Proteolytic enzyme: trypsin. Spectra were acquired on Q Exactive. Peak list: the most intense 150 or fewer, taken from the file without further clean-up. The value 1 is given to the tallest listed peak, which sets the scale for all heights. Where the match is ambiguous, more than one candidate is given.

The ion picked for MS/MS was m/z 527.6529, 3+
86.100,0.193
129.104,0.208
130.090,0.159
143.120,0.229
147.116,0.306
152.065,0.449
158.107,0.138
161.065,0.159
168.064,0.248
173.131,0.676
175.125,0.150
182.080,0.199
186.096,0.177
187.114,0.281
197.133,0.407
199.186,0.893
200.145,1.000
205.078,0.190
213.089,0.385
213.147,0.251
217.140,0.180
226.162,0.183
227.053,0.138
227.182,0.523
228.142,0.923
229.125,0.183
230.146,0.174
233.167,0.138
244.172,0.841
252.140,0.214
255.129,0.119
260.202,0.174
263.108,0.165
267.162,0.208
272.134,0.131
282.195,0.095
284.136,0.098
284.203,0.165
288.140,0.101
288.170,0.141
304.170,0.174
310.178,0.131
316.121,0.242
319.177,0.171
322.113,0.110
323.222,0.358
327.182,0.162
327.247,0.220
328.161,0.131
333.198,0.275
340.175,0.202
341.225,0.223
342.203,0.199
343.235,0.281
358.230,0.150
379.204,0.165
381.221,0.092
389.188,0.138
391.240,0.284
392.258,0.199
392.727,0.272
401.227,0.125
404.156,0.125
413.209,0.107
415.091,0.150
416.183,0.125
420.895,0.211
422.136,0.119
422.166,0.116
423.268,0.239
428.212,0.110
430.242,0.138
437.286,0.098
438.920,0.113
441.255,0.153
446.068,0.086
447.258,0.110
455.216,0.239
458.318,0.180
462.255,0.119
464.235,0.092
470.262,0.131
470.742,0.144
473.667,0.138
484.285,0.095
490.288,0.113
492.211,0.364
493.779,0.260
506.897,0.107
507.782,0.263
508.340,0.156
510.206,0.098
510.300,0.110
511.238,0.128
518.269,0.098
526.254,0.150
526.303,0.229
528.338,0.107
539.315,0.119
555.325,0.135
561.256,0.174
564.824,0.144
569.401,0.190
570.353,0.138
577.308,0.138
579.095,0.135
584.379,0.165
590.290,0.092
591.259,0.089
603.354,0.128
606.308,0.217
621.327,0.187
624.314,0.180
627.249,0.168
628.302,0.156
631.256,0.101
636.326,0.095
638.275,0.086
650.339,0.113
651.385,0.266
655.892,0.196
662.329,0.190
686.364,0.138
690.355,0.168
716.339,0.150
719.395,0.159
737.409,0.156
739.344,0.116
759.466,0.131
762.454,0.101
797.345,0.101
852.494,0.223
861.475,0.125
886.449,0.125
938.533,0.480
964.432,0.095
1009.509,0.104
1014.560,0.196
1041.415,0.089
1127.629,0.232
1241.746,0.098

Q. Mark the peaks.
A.
* 86.100 = imm(L/I)
* 129.104 = y1-H2O
* 130.090 = y1-NH3
* 147.116 = y1
* 199.186 = a2
* 226.162 = y2-H2O
* 227.182 = b2
* 244.172 = y2
* 323.222 = b3-H2O
* 341.225 = b3
* 391.240 = y3
* 437.286 = b4-NH3
* 470.262 = y8-H2O++
* 507.782 = y9++
* 539.315 = b10++
* 555.325 = y10-H2O++
* 1014.560 = y9
* 1127.629 = y10

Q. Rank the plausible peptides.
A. ILNLLGHSQTLFPK - 99%

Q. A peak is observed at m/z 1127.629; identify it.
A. m/z 1127.629 is assigned as y10, that is, the last 10 residues (LGHSQTLFPK), charge 1+.

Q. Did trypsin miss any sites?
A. The peptide contains none.

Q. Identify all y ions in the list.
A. y1, y2, y3, y9 and y10.

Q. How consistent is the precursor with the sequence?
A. Taking 527.6435 as the calculated m/z, the error equals +17.9 ppm.